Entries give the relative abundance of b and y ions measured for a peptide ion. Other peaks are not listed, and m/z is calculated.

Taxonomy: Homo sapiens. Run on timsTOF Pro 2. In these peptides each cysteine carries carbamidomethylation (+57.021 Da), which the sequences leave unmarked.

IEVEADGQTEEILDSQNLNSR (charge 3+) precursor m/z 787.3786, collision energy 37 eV
-----
342.202 ... 49.78 b3
467.223 ... 73.73 y8(2+)
471.245 ... 40.55 b4
489.278 ... 64.06 y4
542.282 ... 100.00 b5
580.307 ... 53.47 y10(2+)
603.321 ... 52.05 y5
657.309 ... 59.91 b6
731.379 ... 67.29 y6
818.411 ... 68.65 y7
842.389 ... 94.48 b8
933.438 ... 63.13 y8
943.437 ... 69.58 b9
945.445 ... 41.94 y17(2+)
1046.522 ... 78.81 y9
1072.479 ... 25.34 b10
1159.607 ... 40.55 y10
1201.522 ... 53.47 b11
1288.649 ... 43.31 y11
1314.606 ... 45.63 b12
1417.692 ... 36.87 y12
-----

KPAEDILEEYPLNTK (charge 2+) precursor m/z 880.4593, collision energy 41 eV
-----
362.203 ... 58.15 y3
572.340 ... 100.00 y5
654.346 ... 71.63 b6
767.430 ... 61.72 b7
864.446 ... 68.80 y7
896.472 ... 97.85 b8
993.489 ... 63.13 y8
1025.515 ... 70.21 b9
1106.573 ... 74.46 y9
-----

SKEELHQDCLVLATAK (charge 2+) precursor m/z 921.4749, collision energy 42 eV
-----
319.198 ... 93.70 y3
345.177 ... 72.46 b3
390.235 ... 95.26 y4
474.219 ... 66.16 b4
503.319 ... 56.69 y5
587.304 ... 100.00 b5
852.421 ... 73.24 b7
967.448 ... 64.55 b8
1368.730 ... 96.83 y12
1497.773 ... 51.17 y13
-----

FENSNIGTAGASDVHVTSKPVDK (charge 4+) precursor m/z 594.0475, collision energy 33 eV
-----
262.140 ... 20.00 y2
277.118 ... 26.44 b2
391.161 ... 11.18 b3
458.261 ... 18.92 y4
478.193 ... 57.23 b4
505.785 ... 46.02 y9(2+)
555.319 ... 22.36 y10(2+)
586.356 ... 18.07 y5
592.236 ... 58.06 b5
612.833 ... 53.32 y11(2+)
656.349 ... 68.60 y12(2+)
673.388 ... 18.49 y6
691.867 ... 99.56 y13(2+)
705.320 ... 24.51 b6
720.378 ... 100.00 y14(2+)
755.897 ... 85.40 y15(2+)
774.436 ... 28.17 y7
806.420 ... 41.94 y16(2+)
834.931 ... 32.03 y17(2+)
863.389 ... 22.79 b8
873.504 ... 24.30 y8
934.427 ... 20.00 b9
958.461 ... 15.92 b19(2+)
1010.563 ... 20.00 y9
1311.690 ... 6.02 y12
-----

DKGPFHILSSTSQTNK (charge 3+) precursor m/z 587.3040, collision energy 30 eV
-----
341.669 ... 87.74 b6(2+)
362.203 ... 66.31 y3
398.211 ... 5.10 b7(2+)
454.753 ... 100.00 b8(2+)
577.294 ... 14.79 y5
682.331 ... 62.26 b6
750.378 ... 64.31 b14(2+)
765.374 ... 48.46 y7
795.415 ... 62.74 b7
852.406 ... 54.59 y8
965.490 ... 97.95 y9
-----

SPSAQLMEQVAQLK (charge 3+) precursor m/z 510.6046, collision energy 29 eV
-----
260.197 ... 19.70 y2
459.293 ... 46.31 y4
584.304 ... 100.00 b6
686.420 ... 49.27 y6
715.344 ... 37.94 b7
815.462 ... 58.64 y7
844.387 ... 22.17 b8
-----

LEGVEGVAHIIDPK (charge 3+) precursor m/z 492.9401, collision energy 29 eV
-----
243.134 ... 38.35 b2
244.166 ... 100.00 y2
300.155 ... 26.59 b3
397.232 ... 52.59 y7(2+)
399.224 ... 33.69 b4
472.277 ... 27.12 y4
585.361 ... 32.32 y5
589.332 ... 40.55 y11(2+)
617.843 ... 38.09 y12(2+)
722.420 ... 21.92 y6
793.457 ... 21.37 y7
892.452 ... 27.66 b9
892.525 ... 19.18 y8
1078.589 ... 45.75 y10
-----

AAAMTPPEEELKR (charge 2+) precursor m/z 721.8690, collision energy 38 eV
-----
345.159 ... 85.11 b4
416.298 ... 95.21 y3
446.207 ... 78.56 b5
803.426 ... 54.15 y6
900.479 ... 99.41 y7
997.531 ... 100.00 y8
1098.579 ... 82.71 y9
1229.620 ... 23.80 y10
-----

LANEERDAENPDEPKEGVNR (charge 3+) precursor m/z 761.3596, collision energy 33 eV
-----
400.225 ... 50.83 y7(2+)
464.746 ... 100.00 y8(2+)
574.294 ... 36.25 y5
627.807 ... 56.69 y11(2+)
692.329 ... 39.58 y12(2+)
702.389 ... 52.10 y6
799.442 ... 55.81 y7
927.932 ... 29.17 y16(2+)
928.485 ... 52.10 y8
1028.464 ... 49.58 b9
1140.564 ... 39.16 y10
1142.507 ... 50.00 b10
-----